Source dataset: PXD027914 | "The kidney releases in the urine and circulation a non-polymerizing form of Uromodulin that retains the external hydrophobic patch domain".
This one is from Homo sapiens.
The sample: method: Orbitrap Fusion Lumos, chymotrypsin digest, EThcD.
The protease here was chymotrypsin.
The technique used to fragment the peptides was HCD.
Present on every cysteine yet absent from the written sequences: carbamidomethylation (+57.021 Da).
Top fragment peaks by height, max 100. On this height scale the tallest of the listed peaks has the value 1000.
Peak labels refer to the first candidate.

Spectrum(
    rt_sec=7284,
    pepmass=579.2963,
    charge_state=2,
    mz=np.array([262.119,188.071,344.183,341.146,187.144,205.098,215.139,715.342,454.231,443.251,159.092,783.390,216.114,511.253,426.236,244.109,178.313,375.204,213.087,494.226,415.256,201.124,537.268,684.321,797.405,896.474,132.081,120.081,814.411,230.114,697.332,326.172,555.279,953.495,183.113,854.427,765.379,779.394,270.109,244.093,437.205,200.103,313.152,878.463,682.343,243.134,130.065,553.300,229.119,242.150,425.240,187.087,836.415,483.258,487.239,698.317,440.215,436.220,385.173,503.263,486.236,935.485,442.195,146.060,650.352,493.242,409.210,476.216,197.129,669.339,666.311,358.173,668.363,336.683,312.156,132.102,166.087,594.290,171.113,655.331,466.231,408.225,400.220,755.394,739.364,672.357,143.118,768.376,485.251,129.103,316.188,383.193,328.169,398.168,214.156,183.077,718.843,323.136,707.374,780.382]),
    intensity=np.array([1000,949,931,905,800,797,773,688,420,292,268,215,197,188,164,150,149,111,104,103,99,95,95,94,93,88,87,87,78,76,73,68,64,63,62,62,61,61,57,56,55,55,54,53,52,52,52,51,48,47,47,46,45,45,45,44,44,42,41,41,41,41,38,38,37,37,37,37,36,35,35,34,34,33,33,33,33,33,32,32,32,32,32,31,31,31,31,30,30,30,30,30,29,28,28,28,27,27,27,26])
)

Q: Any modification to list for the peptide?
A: Nope.

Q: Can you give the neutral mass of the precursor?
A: A neutral mass of 1156.578 Da follows from (m/z − 1.00728) × 2.

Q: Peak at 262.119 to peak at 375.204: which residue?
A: That is a gap of 113.085, so it matches leucine or isoleucine (L/I) (residue mass 113.084).

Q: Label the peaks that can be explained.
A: y1 = 205.10, y2 = 262.12, y3 = 375.20, y4 = 503.26, y6 = 715.34, y7 = 814.41, b2 = 215.14, b3 = 344.18, b4 = 443.25, b6 = 655.33, b7 = 783.39, b8 = 896.47, b9 = 953.50, y1-H2O = 187.09, y2-H2O = 244.11, y4-H2O = 485.25, y4-NH3 = 486.24, y6-H2O = 697.33, y6-NH3 = 698.32, b2-H2O = 197.13, b3-H2O = 326.17, b4-H2O = 425.24, b7-H2O = 765.38, b8-H2O = 878.46, b9-H2O = 935.49, a2 = 187.14, a3 = 316.19, a4 = 415.26, a7 = 755.39, int(LG-CO) = 143.12, int(LG) = 171.11, int(EV-CO) = 201.12, int(PD) = 213.09, int(QL-CO) = 214.16, int(EV) = 229.12, int(QL) = 242.15, int(LE) = 243.13, int(DQ) = 244.09, int(VPD) = 312.16, int(PDQ) = 341.15, int(VPDQ) = 440.22, int(PDQL) = 454.23, int(PDQLG) = 511.25, W immonium = 159.09

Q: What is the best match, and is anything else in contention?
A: {"TLEVPDQLGW": 0.99}